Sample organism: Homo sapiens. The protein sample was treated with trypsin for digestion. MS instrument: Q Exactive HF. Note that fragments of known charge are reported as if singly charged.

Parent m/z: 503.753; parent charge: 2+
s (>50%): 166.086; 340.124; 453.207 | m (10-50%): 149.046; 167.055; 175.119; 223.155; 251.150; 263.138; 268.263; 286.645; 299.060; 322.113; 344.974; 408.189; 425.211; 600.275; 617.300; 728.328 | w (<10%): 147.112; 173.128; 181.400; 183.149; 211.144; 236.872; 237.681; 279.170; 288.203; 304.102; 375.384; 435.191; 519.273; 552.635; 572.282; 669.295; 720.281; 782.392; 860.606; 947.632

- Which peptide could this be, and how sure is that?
  DSHIFQLF
P(correct): 0.99

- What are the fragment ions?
  166.086 is y1 | 223.155 is int HI-28 | 251.150 is int HI | 279.170 is y2 | 322.113 is b3-18 | 340.124 is b3 | 425.211 is a4 | 453.207 is b4 | 572.282 is a5 | 600.275 is b5 | 728.328 is b6

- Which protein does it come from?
  E3 ubiquitin-protein ligase RNF213 (RNF213, Q63HN8), residues 1229 to 1236.

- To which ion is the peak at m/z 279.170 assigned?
  The ion y2 accounts for m/z 279.170: the last 2 residues (LF), charge 1+.